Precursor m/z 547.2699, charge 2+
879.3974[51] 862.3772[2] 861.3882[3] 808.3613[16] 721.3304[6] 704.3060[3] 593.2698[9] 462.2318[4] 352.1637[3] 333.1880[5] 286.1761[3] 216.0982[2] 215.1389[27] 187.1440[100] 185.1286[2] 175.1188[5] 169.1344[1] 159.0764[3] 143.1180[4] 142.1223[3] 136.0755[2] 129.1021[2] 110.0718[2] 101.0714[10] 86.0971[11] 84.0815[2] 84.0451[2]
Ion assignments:
175.12  y1+
333.19  y3+
462.23  y4+
593.27  y5+
721.33  y6+
808.36  y7+
879.40  y8+
215.14  b2+
286.18  b3+
704.31  y6-NH3+
352.16  y6-H2O++
861.39  y8-H2O+
862.38  y8-NH3+
187.14  a2+
159.08  internal AS
185.13  internal IA
216.10  internal SQ
84.05  Imm-E-H2O
86.10  Imm-L/I
101.07  Imm-Q
Possible identities: {"TIASQMESAR": 0.99}
Elemental formula: C43H76N14O17S; Calculated monoisotopic mass: 1092.5234 Da; Mass error: +1.7 ppm; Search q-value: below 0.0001; Taxon: Caulobacter vibrioides; Order taken from the database: T1-I2, S8-A9

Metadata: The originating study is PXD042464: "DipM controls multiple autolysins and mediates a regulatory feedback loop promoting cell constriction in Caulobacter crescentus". The biological material was derived from Caulobacter vibrioides. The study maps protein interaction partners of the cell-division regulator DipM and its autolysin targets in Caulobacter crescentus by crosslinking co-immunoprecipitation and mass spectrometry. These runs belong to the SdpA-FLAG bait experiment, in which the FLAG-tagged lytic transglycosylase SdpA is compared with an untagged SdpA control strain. The sample: strain: NA1000 derivative; material: cells; extract: anti-FLAG co-immunoprecipitation after formaldehyde crosslinking. Protease: trypsin. Instrument: Q Exactive Plus; fragmentation: HCD.